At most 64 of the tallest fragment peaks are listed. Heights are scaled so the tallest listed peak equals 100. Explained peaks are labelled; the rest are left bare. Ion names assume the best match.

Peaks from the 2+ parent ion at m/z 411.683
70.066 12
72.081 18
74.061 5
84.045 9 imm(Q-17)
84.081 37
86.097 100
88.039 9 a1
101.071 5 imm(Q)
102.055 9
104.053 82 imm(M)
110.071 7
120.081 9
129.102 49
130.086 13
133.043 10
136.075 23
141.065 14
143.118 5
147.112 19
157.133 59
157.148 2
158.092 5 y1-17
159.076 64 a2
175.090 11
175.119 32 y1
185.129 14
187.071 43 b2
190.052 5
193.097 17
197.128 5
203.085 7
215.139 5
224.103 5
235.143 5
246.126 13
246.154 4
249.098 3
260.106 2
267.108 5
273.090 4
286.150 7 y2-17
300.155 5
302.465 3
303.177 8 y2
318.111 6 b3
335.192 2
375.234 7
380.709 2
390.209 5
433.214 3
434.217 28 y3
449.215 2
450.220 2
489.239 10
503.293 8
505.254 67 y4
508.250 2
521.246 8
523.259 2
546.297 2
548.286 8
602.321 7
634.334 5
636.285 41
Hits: {"DAMAMQR": "secure"}
Elemental formula: C31H55N11O11S2; Theoretical neutral mass: 821.3524 Da; Explained intensity: 37%; Bonds covered: 5 of 6; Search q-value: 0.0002; Protein's organism: Nasonia vitripennis

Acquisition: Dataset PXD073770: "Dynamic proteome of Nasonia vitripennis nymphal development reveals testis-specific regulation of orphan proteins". Derived from Nasonia vitripennis. The enzyme used for digestion was trypsin. Measured on Q Exactive HF.